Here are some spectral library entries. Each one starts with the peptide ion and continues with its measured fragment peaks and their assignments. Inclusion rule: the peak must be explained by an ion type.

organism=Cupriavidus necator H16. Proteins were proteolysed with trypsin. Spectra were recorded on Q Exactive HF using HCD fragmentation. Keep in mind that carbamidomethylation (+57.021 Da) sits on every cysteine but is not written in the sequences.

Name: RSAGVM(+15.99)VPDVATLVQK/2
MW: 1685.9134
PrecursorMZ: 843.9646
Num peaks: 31
129.1024 14 y1-H2O
130.0866 8 y1-NH3
147.1127 17 y1
228.1343 8 int(VQ)
257.1609 18 y2-H2O
258.1449 28 y2-NH3
275.1714 31 y2
374.2396 23 y3
487.3245 7 y4
514.7625 15 b10++
550.2830 11 b11++
588.3717 7 y5
591.8001 28 b12-H2O++
600.8058 21 b12++
648.3435 14 b13-H2O++
717.3721 26 b7
758.4791 8 y7
811.9648 100 precursor-CH4SO++
835.4548 13 precursor-NH3++
865.4559 7 b9-CH4SO
929.4507 19 b9
970.5586 9 y9
1099.5509 11 b11
1182.5925 15 b12-H2O
1200.6024 16 b12
1249.6957 7 b13-CH4SO
1313.6880 17 b13
1348.7584 11 b14-CH4SO
1384.7693 8 a14
1412.7572 32 b14
1540.8210 8 b15
Probability: 99%

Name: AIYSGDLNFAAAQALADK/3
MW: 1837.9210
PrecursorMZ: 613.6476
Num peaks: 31
129.1023 5 y1-H2O
136.0758 41 Imm-Y
143.0816 6 int(AA)
147.1128 8 y1
157.1337 100 a2
185.1285 39 b2
200.1032 8 int(AQ)
223.1077 6 int(YS-CO)
228.1343 7 int(LN)
251.1026 8 int(YS)
260.0876 10 int(SGD)
262.1395 14 y2
271.1400 12 int(AAQ)
333.1766 27 y3
342.1782 10 int(AAAQ)
348.1921 8 b3
423.1509 17 int(YSGD)
446.2618 17 y4
517.2986 28 y5
589.2606 5 b6-H2O
607.2720 12 b6
628.3298 12 y6-NH3
645.3565 20 y6
716.3939 45 y7
720.3563 6 b7
787.4310 86 y8
834.3992 20 b8
858.4680 53 y9
981.4660 10 b9
1005.5372 19 y10
1119.5802 13 y11
Probability: 99%

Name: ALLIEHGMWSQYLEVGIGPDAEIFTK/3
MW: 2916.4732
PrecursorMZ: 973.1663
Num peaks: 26
243.1339 14 int(IE)
248.1605 7 y2
277.1548 8 int(YL)
395.2291 18 y3
406.1972 10 int(YLE)
460.7401 8 y8++
508.3134 11 y4
624.8140 11 b11-H2O++
633.8200 13 b11++
708.3934 11 y6
715.3521 26 b12++
865.4604 19 b8
920.4724 54 y8
977.4942 100 y9
1051.5421 21 b9
1090.5808 25 y10
1120.5558 9 b10-H2O
1147.5999 63 y11
1246.6755 16 y12
1248.6198 15 b11-H2O
1266.6324 36 b11
1375.7228 13 y13
1429.6958 29 b12
1542.7845 12 b13
1671.8253 15 b14
1827.9137 8 b16
Probability: 99%